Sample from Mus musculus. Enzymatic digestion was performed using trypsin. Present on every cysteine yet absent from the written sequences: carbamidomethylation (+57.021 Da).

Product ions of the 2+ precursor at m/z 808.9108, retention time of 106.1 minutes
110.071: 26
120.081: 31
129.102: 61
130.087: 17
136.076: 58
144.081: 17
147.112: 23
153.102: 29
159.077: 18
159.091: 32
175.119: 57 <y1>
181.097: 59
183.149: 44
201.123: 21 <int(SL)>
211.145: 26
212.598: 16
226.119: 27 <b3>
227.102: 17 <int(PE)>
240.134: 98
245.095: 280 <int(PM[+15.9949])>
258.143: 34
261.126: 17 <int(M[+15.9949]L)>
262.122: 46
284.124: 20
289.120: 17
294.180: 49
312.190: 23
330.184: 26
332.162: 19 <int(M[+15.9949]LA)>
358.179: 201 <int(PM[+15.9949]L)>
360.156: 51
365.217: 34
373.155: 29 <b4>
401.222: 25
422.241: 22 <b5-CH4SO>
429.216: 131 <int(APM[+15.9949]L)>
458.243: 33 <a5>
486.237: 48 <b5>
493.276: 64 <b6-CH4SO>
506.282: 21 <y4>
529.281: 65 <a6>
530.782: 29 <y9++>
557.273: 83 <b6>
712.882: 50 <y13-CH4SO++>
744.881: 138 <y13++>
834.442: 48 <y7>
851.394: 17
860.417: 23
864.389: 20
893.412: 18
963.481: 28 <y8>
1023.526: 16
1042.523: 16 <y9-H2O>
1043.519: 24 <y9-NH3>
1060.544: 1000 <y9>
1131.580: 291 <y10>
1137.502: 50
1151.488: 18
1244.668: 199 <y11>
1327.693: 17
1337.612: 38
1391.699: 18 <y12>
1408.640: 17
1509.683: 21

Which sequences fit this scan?
- GAPM[+15.9949]LAPENTLMSLR	confident

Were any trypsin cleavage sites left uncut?
No missed sites.

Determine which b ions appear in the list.
b3, b4, b5 and b6.